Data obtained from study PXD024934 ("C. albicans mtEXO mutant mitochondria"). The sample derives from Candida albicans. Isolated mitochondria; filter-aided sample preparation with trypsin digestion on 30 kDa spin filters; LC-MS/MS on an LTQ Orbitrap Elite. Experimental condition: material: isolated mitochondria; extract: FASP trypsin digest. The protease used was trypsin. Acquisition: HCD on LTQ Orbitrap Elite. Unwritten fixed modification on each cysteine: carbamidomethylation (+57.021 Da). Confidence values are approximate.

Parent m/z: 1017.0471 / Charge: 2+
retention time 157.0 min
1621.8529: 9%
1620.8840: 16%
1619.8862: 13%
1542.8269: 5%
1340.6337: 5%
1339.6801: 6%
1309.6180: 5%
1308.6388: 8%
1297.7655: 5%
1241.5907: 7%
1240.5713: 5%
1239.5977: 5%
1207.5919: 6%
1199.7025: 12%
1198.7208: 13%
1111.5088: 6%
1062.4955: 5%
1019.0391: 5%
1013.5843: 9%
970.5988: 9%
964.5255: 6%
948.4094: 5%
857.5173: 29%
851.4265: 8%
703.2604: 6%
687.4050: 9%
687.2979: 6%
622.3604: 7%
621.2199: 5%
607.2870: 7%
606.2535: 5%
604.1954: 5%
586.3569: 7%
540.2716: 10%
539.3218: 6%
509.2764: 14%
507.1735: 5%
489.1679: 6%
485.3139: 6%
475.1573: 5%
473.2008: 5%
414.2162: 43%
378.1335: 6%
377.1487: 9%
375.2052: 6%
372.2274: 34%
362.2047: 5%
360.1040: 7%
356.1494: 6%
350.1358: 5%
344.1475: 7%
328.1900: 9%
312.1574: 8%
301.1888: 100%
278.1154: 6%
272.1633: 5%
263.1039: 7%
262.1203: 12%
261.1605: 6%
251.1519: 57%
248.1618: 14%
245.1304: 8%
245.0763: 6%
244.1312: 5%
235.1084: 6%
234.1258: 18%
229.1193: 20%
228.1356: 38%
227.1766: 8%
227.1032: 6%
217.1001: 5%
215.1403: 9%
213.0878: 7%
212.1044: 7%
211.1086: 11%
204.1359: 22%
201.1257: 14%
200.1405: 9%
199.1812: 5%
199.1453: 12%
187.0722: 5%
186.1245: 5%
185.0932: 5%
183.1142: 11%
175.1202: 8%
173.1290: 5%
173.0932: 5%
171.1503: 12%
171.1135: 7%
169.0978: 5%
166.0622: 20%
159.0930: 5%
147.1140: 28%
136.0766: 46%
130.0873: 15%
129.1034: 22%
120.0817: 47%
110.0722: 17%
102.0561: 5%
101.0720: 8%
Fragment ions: y1 (147.1140), y2 (248.1618), y14 (1619.8862), b2 (251.1519), b3 (414.2162), y1-H2O (129.1034), y1-NH3 (130.0873), internal PDV (312.1574), internal DVI (328.1900), internal PDVID (540.2716), internal PSFFQ (607.2870), imm(Q) (101.0720), imm(H) (110.0722), imm(F) (120.0817), imm(Y) (136.0766), y14 13C (1620.8840)
Match: IHYPSFFQPDVIDLLTK - probable, 90%
Modified residues: none
Precursor mass error: +6.2 ppm
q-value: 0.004
Source protein: cAMP-dependent protein kinase (TPK2, A0A1D8PHU1)
Location: 315-331
Precursor neutral mass: 2032.080 Da
Residues whose order the peaks leave open: I1-H2, P4-L15
Probable co-eluting peptide: INFDDEVDLIGLTTLAPGK (2+), giving y2 (204.1359), b2 (228.1356), y3 (301.1888), y4 (372.2274), b3 (375.2052), y5 (485.3139), y6 (586.3569), y7 (687.4050), y9 (857.5173), y10 (970.5988)